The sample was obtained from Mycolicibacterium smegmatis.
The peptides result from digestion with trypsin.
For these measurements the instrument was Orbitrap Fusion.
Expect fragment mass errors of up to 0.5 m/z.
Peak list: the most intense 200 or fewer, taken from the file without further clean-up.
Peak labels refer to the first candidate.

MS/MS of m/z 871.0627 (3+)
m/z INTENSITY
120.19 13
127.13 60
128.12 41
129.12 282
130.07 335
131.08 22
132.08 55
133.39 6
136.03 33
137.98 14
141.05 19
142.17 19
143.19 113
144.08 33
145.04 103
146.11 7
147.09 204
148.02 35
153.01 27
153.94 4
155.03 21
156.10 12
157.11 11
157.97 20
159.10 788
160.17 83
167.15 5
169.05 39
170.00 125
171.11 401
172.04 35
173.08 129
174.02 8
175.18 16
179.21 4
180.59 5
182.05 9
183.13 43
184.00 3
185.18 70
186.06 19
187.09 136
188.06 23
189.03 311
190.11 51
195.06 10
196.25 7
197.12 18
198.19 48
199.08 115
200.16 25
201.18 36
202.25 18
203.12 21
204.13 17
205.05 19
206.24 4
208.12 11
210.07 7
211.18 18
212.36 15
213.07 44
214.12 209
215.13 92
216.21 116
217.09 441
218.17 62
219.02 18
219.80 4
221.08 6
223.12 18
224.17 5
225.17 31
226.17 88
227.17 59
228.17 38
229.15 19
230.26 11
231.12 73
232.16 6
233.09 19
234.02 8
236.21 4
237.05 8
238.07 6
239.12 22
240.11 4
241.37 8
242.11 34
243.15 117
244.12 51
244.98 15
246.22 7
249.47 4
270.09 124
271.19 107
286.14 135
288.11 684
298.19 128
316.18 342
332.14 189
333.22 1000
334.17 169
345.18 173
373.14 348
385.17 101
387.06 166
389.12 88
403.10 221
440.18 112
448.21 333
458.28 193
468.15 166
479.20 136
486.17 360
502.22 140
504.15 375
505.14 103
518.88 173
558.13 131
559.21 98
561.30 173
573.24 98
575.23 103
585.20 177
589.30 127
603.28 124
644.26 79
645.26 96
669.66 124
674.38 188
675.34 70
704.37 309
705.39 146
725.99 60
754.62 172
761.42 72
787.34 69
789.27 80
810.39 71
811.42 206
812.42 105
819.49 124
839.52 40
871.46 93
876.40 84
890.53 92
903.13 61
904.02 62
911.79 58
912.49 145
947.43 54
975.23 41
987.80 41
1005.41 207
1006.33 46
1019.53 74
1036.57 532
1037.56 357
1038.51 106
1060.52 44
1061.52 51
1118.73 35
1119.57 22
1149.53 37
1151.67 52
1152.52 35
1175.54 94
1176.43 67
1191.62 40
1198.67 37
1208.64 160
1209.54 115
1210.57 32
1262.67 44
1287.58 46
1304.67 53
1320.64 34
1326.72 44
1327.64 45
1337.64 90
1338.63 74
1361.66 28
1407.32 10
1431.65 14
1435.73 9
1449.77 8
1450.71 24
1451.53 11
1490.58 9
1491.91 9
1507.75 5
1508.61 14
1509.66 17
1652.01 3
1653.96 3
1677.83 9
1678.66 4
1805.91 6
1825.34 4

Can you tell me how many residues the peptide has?
22 residues in total.

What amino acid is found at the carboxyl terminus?
Residue: lysine (K).

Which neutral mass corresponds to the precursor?
Mass (neutral) 2610.166 Da, computed as (m/z − 1.00728) × 3.

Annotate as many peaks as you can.
y1-18	129.12
y1-17	130.07
y1	147.09
Imm-W	159.10
a2	189.03
b2-18	199.08
b2	217.09
y2-17	316.18
b3	332.14
y2	333.22
b4	389.12
y3	448.21
b5-18	486.17
b5	504.15
b5 isotope	505.14
y8^2+	518.88
y4	561.30
a6	575.23
b6-18	585.20
b6	603.28
y11^2+	669.66
y5	674.38
y5 isotope	675.34
y12^2+	725.99
y13^2+	754.62
b7	789.27
y6	811.42
y6 isotope	812.42
b8	975.23
y16^2+	1005.41
y8-17	1019.53
y8	1036.57
y8 isotope	1037.56
y9	1151.67
y9 isotope	1152.52
y10-17	1191.62
y10	1208.64
y10 isotope	1209.54
y11-17	1320.64
y11	1337.64
y11 isotope	1338.63
y12	1450.71
y12 isotope	1451.53
y13	1507.75

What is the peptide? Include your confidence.
1. TDDGDVWWEGLEGDPQHLIDWK (confidence 0.99)

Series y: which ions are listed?
y1, y2, y3, y4, y5, y6, y8, y9, y10, y11, y12, y13 and y16.

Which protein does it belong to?
Phosphoenolpyruvate carboxykinase [GTP] (pckG, A0QP32), residues 349 to 370.